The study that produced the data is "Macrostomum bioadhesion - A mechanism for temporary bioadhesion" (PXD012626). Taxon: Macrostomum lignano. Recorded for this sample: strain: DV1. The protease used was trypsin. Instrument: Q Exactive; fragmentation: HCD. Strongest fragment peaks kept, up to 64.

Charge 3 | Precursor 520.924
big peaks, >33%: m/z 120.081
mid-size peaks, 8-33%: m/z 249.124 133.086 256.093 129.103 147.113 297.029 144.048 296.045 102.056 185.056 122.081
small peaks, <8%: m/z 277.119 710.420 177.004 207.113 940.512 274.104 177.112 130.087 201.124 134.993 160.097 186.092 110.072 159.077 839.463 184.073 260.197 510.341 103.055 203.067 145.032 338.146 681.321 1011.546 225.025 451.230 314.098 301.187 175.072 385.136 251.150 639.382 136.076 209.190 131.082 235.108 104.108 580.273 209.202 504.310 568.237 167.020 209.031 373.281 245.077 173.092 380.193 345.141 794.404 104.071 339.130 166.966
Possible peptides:
1) FEDSAATEAEHLIK - 0.99
Modified residues: none
Intensity explained: 62%
Bond coverage: 10 of 13
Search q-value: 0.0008
Protein match: Reticulocalbin-3 (BOX15_Mlig024316g1, A0A267GP25)
Protein positions: 265-278
Protein's organism: Macrostomum lignano
Neutral mass: 1559.750 Da
Order not shown by the fragments: F1-E2, D3-A5
Peak identities: 102.06 = imm(E), 110.07 = imm(H), 120.08 = imm(F), 129.10 = y1-H2O, 130.09 = y1-NH3, 131.08 = internal-SA-CO, 147.11 = y1, 159.08 = internal-SA, 173.09 = internal-AT, 175.07 = internal-DS-CO, 185.06 = internal-DS-H2O, 203.07 = internal-DS, 245.08 = internal-ED, 249.12 = a2, 251.15 = internal-HL, 256.09 = internal-DSA-H2O, 260.20 = y2, 274.10 = internal-DSA, 277.12 = b2, 338.15 = internal-AEH, 345.14 = internal-DSAA, 373.28 = y3, 380.19 = internal-EHL, 451.23 = internal-AEHL, 510.34 = y4, 639.38 = y5, 710.42 = y6, 839.46 = y7, 940.51 = y8, 1011.55 = y9